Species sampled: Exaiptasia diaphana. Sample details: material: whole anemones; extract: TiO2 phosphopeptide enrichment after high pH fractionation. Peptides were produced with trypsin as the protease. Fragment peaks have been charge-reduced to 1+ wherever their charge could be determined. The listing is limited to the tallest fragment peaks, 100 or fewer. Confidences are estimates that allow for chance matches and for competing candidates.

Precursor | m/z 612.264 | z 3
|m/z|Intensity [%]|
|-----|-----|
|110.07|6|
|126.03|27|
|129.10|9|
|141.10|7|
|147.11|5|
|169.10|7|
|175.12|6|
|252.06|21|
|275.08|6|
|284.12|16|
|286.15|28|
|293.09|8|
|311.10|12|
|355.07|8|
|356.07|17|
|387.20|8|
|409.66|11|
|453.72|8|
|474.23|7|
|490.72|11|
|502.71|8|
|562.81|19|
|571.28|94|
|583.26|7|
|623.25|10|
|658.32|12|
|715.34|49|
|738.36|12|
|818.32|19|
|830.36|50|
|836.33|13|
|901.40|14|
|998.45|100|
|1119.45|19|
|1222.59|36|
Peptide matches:
1. HKSTGS[Phospho]ASPADGSPSPDR selected as M+1, probability 40%
2. HKS[Phospho]TGSASPADGSPSPDR selected as M+1, probability 30%
3. HKST[Phospho]GSASPADGSPSPDR selected as M+1, probability 15%
4. HKSTGSAS[Phospho]PADGSPSPDR selected as M+1, probability 15%
Protein match: Mitogen-activated protein kinase kinase kinase 7 (A0A913XZ25)
Location: 684-701
Protein's organism: Exaiptasia diaphana
Peak assignments, taking the likeliest candidate:
immonium H	110.07
internal-PA-CO	141.10
internal-PA	169.10
y1+	175.12
internal-PAD	284.12
y5++	286.15
y3+	387.20
b8-H2O++	409.66
b10-H3PO4++	453.72
y4+	474.23
y10-H2O++	490.72
b10++	502.71
y5+	571.28
b13-H3PO4++	583.26
b13-H2O++	623.25
y6+	658.32
y7+	715.34
b8-H3PO4+	738.36
b8-H2O+	818.32
y8+	830.36
b8+	836.33
y9+	901.40
y10+	998.45
b11+	1119.45